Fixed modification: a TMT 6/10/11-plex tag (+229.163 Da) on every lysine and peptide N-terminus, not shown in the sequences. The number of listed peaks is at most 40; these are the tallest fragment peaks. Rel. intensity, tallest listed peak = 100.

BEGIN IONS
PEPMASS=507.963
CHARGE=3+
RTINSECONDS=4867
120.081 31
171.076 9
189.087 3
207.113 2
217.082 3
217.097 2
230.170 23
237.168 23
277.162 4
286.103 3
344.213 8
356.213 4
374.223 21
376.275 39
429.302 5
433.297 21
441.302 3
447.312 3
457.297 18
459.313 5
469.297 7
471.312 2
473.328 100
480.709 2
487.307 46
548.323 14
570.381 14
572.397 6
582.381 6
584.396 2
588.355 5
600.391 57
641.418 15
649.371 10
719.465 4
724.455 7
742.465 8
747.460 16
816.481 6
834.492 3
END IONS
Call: NILATMTDGK
Chance of being right: 99%
Modifications: only the fixed ones
Elemental formula: C60[13C]8H118N14[15N]2O20S
Monoisotopic mass: 1520.8638 Da
Share of listed intensity explained: 33%
Bond coverage: 9 of 9
Neutral mass: 1520.867 Da
Order not shown by the fragments: none
Ion assignments: tag ion 230.170, b1 344.213, y1 376.275, a2 429.302, y2 433.297, b2 457.297, y3 548.323, b3 570.381, b4 641.418, y4 649.371, b5-H2O 724.455, b5 742.465

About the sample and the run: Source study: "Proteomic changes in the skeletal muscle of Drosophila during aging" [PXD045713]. Taxonomy: Drosophila melanogaster. Recorded for this sample: run type: fraction series; strain: w1118; material: thorax (skeletal muscle), male; mixed conditions: age 1 week and 8 weeks; fraction: 8. Protein cleavage by trypsin. MS/MS on Orbitrap Fusion, fragmentation by HCD.